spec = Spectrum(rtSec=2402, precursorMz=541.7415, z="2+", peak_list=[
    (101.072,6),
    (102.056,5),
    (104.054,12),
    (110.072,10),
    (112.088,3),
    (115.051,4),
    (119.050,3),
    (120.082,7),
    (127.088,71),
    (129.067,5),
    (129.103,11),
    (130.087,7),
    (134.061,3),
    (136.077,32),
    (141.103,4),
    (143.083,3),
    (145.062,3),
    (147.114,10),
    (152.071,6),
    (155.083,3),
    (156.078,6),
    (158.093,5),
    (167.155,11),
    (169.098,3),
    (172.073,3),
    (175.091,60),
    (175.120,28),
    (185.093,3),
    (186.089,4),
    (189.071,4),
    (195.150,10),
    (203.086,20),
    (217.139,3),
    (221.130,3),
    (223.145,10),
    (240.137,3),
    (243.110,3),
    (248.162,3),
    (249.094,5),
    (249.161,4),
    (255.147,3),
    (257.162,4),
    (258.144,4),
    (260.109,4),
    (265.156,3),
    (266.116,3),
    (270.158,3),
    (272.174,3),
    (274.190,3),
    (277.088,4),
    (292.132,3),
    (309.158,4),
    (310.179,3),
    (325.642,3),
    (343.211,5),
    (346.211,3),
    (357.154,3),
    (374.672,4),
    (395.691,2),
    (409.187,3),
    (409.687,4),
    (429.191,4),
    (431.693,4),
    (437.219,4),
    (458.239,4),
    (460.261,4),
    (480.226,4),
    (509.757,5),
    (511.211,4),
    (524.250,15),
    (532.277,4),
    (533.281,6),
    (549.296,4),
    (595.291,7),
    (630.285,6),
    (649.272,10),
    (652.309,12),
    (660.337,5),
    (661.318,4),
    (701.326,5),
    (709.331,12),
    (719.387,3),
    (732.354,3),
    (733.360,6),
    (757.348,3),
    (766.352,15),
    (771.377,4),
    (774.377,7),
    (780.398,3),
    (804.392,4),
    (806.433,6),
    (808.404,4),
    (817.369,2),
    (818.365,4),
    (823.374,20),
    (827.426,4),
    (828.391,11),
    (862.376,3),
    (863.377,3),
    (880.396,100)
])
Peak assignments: 101.072 int. GA-28 | 104.054 Imm-M | 112.088 Imm-R-17 | 115.051 int. GG | 120.082 Imm-F | 129.067 int. GA | 158.093 y1-17 | 172.073 int. GGG | 175.091 a2 | 175.120 y1 | 186.089 int. GGA | 189.071 int. MG | 203.086 b2 | 243.110 int. GGGA | 260.109 b3 | 374.672 y8-18(2+) | 431.693 y10-18(2+) | 437.219 y3 | 524.250 y4 | 595.291 y5 | 652.309 y6 | 709.331 y7 | 766.352 y8 | 823.374 y9 | 863.377 y10-17 | 880.396 y10
Putative IDs:
1. AMGGGGGASFDR, probability 0.99
Elemental formula: C43H67N15O16S
Monoisotopic mass: 1081.4611 Da
Precursor mass error: +6.8 ppm
Source protein: Heterogeneous nuclear ribonucleoprotein M (HNRNPM, P52272)

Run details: Species sampled: Homo sapiens. Conditions of this sample: method: Q Exactive, LC-MS/MS. The fragments were produced by HCD.